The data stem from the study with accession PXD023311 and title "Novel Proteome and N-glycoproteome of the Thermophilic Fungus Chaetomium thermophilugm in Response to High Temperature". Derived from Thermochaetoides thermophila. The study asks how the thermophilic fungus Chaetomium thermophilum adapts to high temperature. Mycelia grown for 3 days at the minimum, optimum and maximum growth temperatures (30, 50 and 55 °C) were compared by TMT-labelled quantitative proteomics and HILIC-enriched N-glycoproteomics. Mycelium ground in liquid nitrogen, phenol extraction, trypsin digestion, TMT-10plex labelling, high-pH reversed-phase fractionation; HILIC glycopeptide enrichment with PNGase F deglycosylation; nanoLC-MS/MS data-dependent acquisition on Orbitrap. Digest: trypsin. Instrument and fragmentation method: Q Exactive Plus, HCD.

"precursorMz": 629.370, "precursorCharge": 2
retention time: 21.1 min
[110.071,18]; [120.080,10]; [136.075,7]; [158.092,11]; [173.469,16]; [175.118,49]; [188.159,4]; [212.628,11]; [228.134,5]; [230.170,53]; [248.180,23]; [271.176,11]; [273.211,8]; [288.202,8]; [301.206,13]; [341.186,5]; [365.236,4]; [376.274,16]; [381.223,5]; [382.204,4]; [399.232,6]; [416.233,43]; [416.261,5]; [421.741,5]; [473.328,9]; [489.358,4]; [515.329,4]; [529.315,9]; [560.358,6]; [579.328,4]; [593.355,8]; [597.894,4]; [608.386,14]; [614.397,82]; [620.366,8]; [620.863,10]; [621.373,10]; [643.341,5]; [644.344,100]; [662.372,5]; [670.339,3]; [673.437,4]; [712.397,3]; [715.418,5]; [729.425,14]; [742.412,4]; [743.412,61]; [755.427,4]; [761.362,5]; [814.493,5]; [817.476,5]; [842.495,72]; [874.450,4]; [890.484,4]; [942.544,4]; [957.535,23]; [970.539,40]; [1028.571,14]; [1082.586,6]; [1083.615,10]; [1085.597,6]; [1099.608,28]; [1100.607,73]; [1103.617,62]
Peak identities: y1 at 175.12 | y2 at 288.20 | y3 at 416.26 | y4 at 515.33 | y5 at 614.40 | y6 at 729.43 | y8 at 957.54 | b1 at 301.21 | b2 at 416.23 | b3 at 529.32 | b4 at 644.34 | b5 at 743.41 | b7 at 970.54 | b8 at 1083.62 | y1-NH3 at 158.09 | y2-NH3 at 271.18 | y3-NH3 at 399.23 | y6-NH3 at 712.40 | a1 at 273.21 | a5 at 715.42 | a7 at 942.54 | prec-H2O^2+ at 620.37 | prec-NH3^2+ at 620.86 | int. VQ at 228.13 | intact tag at 230.17
Candidate: (+229.16)-ADIDVVQIR
Confidence in the match: 99%
Theoretical neutral mass: 1256.7291 Da | Bonds covered: 8 of 8 | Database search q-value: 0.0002 | Protein match: Probable 26S proteasome regulatory subunit p27 (CTHT_0053980, G0SBL2) | Position in protein: 71-79 | Organism: Chaetomium thermophilum